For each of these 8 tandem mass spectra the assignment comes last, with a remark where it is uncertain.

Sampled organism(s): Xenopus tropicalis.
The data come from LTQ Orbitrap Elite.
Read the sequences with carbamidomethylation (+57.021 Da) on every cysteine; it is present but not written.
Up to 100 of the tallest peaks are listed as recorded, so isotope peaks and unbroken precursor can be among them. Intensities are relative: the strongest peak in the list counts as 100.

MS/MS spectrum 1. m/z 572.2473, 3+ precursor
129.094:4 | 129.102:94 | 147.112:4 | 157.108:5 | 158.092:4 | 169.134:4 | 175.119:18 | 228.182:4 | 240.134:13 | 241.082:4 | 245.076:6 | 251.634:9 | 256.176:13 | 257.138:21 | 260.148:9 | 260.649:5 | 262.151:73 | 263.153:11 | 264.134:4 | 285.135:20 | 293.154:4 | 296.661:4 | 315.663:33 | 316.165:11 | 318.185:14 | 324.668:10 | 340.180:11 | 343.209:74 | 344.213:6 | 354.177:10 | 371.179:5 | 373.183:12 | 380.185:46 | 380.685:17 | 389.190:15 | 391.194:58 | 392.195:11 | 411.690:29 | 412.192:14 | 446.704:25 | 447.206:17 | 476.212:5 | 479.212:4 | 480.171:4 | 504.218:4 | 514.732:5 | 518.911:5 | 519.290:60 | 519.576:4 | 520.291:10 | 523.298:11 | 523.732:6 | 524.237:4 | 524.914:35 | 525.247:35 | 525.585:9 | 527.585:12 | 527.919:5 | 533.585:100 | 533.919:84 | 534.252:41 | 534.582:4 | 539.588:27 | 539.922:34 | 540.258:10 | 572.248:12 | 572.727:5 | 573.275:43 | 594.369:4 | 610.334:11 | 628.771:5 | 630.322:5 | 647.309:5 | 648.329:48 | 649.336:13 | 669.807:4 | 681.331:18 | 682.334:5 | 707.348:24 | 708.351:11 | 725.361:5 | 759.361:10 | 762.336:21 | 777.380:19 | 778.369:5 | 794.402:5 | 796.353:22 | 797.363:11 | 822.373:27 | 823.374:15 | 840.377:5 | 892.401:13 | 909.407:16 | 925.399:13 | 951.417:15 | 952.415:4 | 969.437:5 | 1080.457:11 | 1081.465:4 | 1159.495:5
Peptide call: RVSPT(ph)SDDEEKESR
Probability correct: 0.45
Runners-up: RVSPTS(ph)DDEEKESR, 0.45; RVS(ph)PTSDDEEKESR, 0.10
Localization is not certain.
Assignments under the best match: 157.108 (y1-H2O), 158.092 (y1-NH3), 175.119 (y1), 228.182 (a2), 245.076 (internal DE), 251.634 (y4-NH3^2+), 256.176 (b2), 260.148 (y4^2+), 260.649 (y4^2+ 13C), 262.151 (y2), 263.153 (y2 13C), 315.663 (y5-H2O^2+), 316.165 (y5-H2O^2+ 13C), 324.668 (y5^2+), 343.209 (b3), 344.213 (b3 13C), 373.183 (y3-H2O), 380.185 (y6-H2O^2+), 380.685 (y6-H2O^2+ 13C), 389.190 (y6^2+), 391.194 (y3), 392.195 (y3 13C), 446.704 (y7^2+), 447.206 (y7^2+ 13C), 504.218 (y8^2+), 519.290 (y4), 520.291 (y4 13C), 523.298 (b5-H3PO4), 539.588 (precursor-H3PO4^3+), 539.922 (precursor-H3PO4^3+ 13C), 540.258 (precursor-H3PO4^3+ 13C2), 572.248 (precursor^3+), 610.334 (b6-H3PO4), 630.322 (y5-H2O), 648.329 (y5), 649.336 (y5 13C), 725.361 (b7-H3PO4), 759.361 (y6-H2O), 777.380 (y6), 840.377 (b8-H3PO4), 892.401 (y7)

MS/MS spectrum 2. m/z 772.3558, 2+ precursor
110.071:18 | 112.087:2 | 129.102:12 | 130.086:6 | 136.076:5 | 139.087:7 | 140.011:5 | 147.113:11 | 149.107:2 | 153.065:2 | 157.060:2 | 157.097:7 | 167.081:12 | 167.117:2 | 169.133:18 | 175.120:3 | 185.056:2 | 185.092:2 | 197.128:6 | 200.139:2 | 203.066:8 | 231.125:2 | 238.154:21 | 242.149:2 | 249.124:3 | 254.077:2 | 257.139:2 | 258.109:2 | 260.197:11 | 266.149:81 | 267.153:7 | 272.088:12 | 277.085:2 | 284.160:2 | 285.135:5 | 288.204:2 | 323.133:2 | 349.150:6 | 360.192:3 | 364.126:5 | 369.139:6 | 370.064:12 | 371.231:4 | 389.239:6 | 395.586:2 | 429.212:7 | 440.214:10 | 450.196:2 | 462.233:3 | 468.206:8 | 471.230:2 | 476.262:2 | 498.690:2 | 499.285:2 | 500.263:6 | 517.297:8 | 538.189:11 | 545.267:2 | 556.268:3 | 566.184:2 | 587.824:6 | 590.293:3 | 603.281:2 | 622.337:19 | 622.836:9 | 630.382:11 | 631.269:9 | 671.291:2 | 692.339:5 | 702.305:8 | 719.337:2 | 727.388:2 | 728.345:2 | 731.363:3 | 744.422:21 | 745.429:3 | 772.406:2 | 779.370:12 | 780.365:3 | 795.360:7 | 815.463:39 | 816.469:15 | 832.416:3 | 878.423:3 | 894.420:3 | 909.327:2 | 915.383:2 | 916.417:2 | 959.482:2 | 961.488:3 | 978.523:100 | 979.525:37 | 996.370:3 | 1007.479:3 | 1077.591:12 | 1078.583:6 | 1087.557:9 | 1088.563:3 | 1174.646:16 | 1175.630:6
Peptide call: SDS(ph)PVYANLQELK
Probability correct: 0.99
Assignments: 129.102 (y1-H2O), 130.086 (y1-NH3), 136.076 (imm. Y), 147.113 (y1), 169.133 (internal PV-CO), 185.056 (b2-H2O), 197.128 (internal PV), 203.066 (b2), 242.149 (internal LQ), 258.109 (internal QE), 260.197 (y2), 272.088 (b3-H3PO4), 349.150 (internal YAN), 360.192 (internal PVY), 364.126 (internal S(ph)PV), 369.139 (b4-H3PO4), 370.064 (b3), 371.231 (y3-H2O), 389.239 (y3), 462.233 (internal YANL), 468.206 (b5-H3PO4), 499.285 (y4-H2O), 517.297 (y4), 538.189 (a5), 545.267 (internal PVYAN), 566.184 (b5), 587.824 (y10^2+), 622.337 (y11-H3PO4^2+), 622.836 (y11-H3PO4^2+ 13C), 630.382 (y5), 631.269 (b6-H3PO4), 702.305 (b7-H3PO4), 744.422 (y6), 745.429 (y6 13C), 815.463 (y7), 816.469 (y7 13C), 961.488 (y8-NH3), 978.523 (y8), 979.525 (y8 13C), 1077.591 (y9), 1078.583 (y9 13C), 1174.646 (y10), 1175.630 (y10 13C)

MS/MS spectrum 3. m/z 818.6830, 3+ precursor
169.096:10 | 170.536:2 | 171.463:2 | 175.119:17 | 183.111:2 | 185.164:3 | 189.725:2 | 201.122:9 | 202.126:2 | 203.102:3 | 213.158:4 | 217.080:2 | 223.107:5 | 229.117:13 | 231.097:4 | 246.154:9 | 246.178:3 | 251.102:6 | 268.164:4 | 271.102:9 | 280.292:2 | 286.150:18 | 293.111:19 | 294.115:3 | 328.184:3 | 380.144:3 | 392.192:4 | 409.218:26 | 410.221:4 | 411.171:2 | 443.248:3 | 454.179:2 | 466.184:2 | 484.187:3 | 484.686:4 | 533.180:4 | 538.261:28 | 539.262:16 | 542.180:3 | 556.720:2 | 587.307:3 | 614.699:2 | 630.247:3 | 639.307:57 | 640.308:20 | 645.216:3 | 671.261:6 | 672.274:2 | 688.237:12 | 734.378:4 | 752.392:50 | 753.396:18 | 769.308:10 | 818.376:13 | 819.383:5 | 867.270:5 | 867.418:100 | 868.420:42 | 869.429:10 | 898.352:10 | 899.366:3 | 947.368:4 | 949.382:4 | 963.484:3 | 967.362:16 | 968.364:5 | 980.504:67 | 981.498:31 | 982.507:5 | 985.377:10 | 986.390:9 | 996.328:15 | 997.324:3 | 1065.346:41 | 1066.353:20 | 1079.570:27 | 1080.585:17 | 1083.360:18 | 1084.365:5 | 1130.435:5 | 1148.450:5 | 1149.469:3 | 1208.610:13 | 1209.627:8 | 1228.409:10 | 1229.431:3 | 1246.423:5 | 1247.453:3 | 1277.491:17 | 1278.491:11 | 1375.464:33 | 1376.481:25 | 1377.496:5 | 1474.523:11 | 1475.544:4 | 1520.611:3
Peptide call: REPSS(ph)DDESYEVLDLTEYAR
Probability correct: 0.50
Runners-up: REPS(ph)SDDESYEVLDLTEYAR, 0.45
Localization is not certain.
Assignments under the best match: 175.119 (y1), 185.164 (internal VL-CO), 201.122 (internal EV-CO), 202.126 (internal EV-CO 13C), 203.102 (internal TE-CO), 213.158 (internal VL), 217.080 (internal ES), 223.107 (internal SY-CO), 229.117 (internal EV), 231.097 (internal TE), 246.154 (y2), 251.102 (internal SY), 286.150 (b2), 293.111 (internal YE), 294.115 (internal YE 13C), 328.184 (internal VLD), 380.144 (internal ESY), 392.192 (y3-NH3), 409.218 (y3), 410.221 (y3 13C), 443.248 (internal LDLT), 533.180 (b9-H2O^2+), 538.261 (y4), 539.262 (y4 13C), 542.180 (b9^2+), 639.307 (y5), 640.308 (y5 13C), 688.237 (b11^2+), 734.378 (y6-H2O), 752.392 (y6), 753.396 (y6 13C), 769.308 (b7-H3PO4), 867.418 (y7), 868.420 (y7 13C), 869.429 (y7 13C2), 898.352 (b8-H3PO4), 899.366 (b15-H2O^2+), 963.484 (y8-NH3), 980.504 (y8), 981.498 (y8 13C), 982.507 (y8 13C2), 985.377 (b9-H3PO4), 986.390 (b9-H3PO4 13C), 996.328 (b8), 997.324 (b8 13C), 1065.346 (b9-H2O), 1066.353 (b9-H2O 13C), 1079.570 (y9), 1080.585 (y9 13C), 1083.360 (b9), 1084.365 (b9 13C), 1148.450 (b10-H3PO4), 1149.469 (y19^2+), 1208.610 (y10), 1209.627 (y10 13C), 1228.409 (b10-H2O), 1229.431 (b10-H2O 13C), 1246.423 (b10), 1277.491 (b11-H3PO4), 1278.491 (b11-H3PO4 13C), 1375.464 (b11), 1376.481 (b11 13C), 1377.496 (b11 13C2), 1474.523 (b12), 1475.544 (b12 13C)

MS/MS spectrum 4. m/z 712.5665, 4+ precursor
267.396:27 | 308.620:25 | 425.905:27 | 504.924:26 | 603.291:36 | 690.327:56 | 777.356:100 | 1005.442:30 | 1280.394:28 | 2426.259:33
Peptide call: none found

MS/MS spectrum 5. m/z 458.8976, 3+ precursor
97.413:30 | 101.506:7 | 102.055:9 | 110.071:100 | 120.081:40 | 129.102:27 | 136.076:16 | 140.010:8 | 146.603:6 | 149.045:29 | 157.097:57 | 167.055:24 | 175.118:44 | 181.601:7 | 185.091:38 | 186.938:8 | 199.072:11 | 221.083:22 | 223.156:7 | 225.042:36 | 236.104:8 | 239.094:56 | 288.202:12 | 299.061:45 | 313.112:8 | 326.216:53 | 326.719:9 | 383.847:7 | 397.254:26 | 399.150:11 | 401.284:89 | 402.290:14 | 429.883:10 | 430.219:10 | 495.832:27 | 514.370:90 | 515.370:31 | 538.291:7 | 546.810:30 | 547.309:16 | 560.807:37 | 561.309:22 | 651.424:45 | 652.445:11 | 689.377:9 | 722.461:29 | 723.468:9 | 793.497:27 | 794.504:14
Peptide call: SPS(ph)TEAAHIILR
Probability correct: 0.70
Runners-up: SPST(ph)EAAHIILR, 0.25; S(ph)PSTEAAHIILR, 0.05
Localization is not certain.
Assignments under the best match: 102.055 (imm. E), 110.071 (imm. H), 157.097 (a2), 175.118 (y1), 185.091 (b2), 288.202 (y2), 326.216 (y5^2+), 326.719 (y5^2+ 13C), 397.254 (y7^2+), 401.284 (y3), 402.290 (y3 13C), 429.883 (y11^3+), 430.219 (y11^3+ 13C), 514.370 (y4), 515.370 (y4 13C), 546.810 (y10-H3PO4^2+), 547.309 (y10-H3PO4^2+ 13C), 651.424 (y5), 722.461 (y6), 723.468 (y6 13C), 793.497 (y7), 794.504 (y7 13C)

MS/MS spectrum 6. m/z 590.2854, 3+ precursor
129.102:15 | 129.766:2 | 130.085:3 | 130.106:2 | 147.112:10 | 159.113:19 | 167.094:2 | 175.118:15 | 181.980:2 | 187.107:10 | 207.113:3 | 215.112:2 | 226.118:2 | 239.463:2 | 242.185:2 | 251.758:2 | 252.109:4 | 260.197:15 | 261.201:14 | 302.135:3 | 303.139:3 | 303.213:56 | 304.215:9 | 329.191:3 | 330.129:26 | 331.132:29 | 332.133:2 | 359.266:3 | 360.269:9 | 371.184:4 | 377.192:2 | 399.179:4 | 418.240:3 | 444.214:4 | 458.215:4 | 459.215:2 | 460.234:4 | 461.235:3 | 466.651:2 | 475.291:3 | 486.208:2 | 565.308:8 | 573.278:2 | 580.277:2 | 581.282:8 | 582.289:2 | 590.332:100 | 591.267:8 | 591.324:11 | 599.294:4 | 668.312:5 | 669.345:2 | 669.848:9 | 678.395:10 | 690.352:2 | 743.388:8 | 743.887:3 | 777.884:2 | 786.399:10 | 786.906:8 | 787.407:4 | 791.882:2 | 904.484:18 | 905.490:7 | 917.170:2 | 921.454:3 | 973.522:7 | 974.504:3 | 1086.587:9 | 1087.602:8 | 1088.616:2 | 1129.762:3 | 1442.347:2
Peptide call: VSFGGHLS(ph)PELFDKR
Probability correct: 0.99
Assignments: 159.113 (a2), 175.118 (y1), 187.107 (b2), 252.109 (internal GGH), 303.213 (y2), 304.215 (y2 13C), 399.179 (internal FGGH), 418.240 (y3), 565.308 (y4), 669.345 (y12-H3PO4^2+), 678.395 (y5), 786.399 (y14-H3PO4^2+), 786.906 (y14-H3PO4^2+ 13C), 787.407 (y14-H3PO4^2+ 13C2), 791.882 (y13^2+), 904.484 (y7), 905.490 (y7 13C), 1086.587 (y9-H3PO4), 1087.602 (y9-H3PO4 13C), 1088.616 (y9-H3PO4 13C2)

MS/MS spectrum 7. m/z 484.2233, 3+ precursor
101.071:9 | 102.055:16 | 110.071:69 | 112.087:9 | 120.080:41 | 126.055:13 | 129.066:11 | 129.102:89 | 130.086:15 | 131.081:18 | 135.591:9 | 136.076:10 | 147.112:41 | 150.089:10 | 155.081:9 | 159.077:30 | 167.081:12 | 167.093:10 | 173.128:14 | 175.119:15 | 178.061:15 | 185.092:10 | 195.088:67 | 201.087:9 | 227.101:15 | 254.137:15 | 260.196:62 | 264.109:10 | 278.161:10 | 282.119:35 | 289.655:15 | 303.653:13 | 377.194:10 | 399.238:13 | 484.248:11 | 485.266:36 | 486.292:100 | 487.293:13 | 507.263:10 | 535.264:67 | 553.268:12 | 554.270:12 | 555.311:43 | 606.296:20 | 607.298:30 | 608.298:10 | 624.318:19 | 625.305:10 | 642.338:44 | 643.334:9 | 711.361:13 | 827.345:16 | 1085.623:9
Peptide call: GHSLGTASSS(ph)PELK
Probability correct: 0.98
Assignments: 102.055 (imm. E), 110.071 (imm. H), 129.102 (y1-H2O), 130.086 (y1-NH3), 131.081 (internal GT-CO), 147.112 (y1), 159.077 (internal GT), 167.093 (a2), 195.088 (b2), 227.101 (internal PE), 260.196 (y2), 264.109 (b3-H2O), 278.161 (y5-H3PO4^2+), 282.119 (b3), 303.653 (b7-H2O^2+), 377.194 (b4-H2O), 486.292 (y4), 487.293 (y4 13C), 535.264 (b6-H2O), 553.268 (b6), 555.311 (y5-H3PO4), 606.296 (b7-H2O), 642.338 (y6-H3PO4), 643.334 (y6-H3PO4 13C), 827.345 (y7)

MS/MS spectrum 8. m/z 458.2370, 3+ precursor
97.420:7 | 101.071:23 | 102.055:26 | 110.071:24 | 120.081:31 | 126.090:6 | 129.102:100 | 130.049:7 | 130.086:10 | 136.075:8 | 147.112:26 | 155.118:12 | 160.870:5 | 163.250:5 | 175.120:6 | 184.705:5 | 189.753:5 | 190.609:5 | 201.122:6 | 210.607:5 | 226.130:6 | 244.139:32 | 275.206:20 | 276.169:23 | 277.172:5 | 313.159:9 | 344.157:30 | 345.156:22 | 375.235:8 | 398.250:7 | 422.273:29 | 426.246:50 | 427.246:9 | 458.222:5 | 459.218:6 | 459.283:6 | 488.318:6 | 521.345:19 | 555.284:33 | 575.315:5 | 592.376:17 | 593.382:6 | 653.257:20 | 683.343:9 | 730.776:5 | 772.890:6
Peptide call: RSS(ph)LEQAVFKK
Probability correct: 0.80
Runners-up: RS(ph)SLEQAVFKK, 0.20
Localization is not certain.
Assignments under the best match: 101.071 (imm. Q), 102.055 (imm. E), 120.081 (imm. F), 129.102 (y1-H2O), 130.086 (y1-NH3), 147.112 (y1), 226.130 (b2-H2O), 244.139 (b2), 275.206 (y2), 276.169 (internal FK), 277.172 (internal FK 13C), 313.159 (b3-H3PO4), 375.235 (internal VFK), 422.273 (y3), 426.246 (b4-H3PO4), 427.246 (b4-H3PO4 13C), 521.345 (y4), 555.284 (b5-H3PO4), 592.376 (y5), 593.382 (y5 13C), 653.257 (b5), 683.343 (b6-H3PO4)